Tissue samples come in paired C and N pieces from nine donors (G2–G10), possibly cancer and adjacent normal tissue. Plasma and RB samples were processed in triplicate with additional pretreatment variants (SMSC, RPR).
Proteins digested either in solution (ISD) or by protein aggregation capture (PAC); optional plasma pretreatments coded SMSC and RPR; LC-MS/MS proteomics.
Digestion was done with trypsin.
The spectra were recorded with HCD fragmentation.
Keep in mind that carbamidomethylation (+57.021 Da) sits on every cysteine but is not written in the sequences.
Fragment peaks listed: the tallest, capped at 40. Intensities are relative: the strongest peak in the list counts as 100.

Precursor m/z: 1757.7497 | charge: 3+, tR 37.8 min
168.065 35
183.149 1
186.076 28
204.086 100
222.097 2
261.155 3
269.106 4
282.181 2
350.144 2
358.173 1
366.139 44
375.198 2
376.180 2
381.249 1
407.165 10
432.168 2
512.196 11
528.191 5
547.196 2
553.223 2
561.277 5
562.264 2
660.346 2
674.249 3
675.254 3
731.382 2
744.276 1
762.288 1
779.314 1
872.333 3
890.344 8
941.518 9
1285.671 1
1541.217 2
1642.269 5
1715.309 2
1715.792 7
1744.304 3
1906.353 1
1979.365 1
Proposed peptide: no peptide assigned